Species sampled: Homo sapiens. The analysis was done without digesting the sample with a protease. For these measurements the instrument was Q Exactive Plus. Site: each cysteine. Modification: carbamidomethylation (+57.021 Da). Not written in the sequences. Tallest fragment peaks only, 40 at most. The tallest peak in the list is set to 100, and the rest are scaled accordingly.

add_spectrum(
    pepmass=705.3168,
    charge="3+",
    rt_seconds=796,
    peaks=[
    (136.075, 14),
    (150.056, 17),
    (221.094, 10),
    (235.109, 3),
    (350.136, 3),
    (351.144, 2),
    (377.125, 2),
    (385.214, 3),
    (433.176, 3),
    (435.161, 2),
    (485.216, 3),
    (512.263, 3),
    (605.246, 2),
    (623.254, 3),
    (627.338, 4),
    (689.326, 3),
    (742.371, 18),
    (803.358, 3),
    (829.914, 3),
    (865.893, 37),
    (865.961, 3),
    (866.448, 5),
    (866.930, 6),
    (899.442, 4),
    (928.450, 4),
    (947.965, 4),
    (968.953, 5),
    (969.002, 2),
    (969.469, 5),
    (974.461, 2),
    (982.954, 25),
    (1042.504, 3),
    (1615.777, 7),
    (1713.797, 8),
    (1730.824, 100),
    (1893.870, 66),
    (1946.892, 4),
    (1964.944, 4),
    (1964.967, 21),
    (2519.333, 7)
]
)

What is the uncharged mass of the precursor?
2112.929 Da, which is the difference m/z − 1.00728 multiplied by 3.

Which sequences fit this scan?
RVELEDWNGRTSTADYAM
How sure: 99%
Next best: -

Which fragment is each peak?
1730.824: b15; 1893.870: b16; 865.893: b15++; 982.954: b17++; 742.371: b6; 150.056: y1; 136.075: imm Y; 221.094: y2; 1713.797: b15-NH3; 1615.777: b14; 627.338: b5; 1946.892: b17-H2O; 928.450: b7; 1964.944: b17; 385.214: b3; 350.136: int. ADY; 1042.504: b8; 235.109: int. YA; 974.461: b17-NH3++